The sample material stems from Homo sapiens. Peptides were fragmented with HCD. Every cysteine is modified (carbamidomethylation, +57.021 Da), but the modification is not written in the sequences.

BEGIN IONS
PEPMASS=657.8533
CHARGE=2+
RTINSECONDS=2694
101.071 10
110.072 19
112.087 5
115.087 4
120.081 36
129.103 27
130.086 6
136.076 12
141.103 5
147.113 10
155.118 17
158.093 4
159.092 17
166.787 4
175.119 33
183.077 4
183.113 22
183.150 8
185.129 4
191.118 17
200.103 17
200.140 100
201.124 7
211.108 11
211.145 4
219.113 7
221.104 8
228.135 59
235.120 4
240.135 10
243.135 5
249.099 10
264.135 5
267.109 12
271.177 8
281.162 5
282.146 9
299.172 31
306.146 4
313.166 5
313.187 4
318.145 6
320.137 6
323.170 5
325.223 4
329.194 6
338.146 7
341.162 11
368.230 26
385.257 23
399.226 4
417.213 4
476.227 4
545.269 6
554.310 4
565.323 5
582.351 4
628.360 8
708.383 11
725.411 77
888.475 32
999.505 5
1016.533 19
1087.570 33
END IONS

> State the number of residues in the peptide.
It has 11 residues.

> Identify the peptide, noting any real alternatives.
NLAQYPGWPLR (99%)

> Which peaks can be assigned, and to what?
101.071 (immonium Q), 112.087 (immonium R-NH3), 136.076 (immonium Y), 158.093 (y1-NH3), 159.092 (immonium W), 175.119 (y1), 183.150 (int PL-CO), 185.129 (int LA), 200.103 (int AQ), 200.140 (a2), 211.108 (b2-NH3), 211.145 (int PL), 228.135 (b2), 271.177 (a3), 281.162 (b3-H2O), 282.146 (b3-NH3), 299.172 (b3), 313.187 (int LAQ), 318.145 (int YPG), 341.162 (int PGW), 368.230 (y3-NH3), 385.257 (y3), 554.310 (y4-NH3), 628.360 (y5), 708.383 (y6-NH3), 725.411 (y6), 888.475 (y7), 999.505 (y8-NH3), 1016.533 (y8), 1087.570 (y9)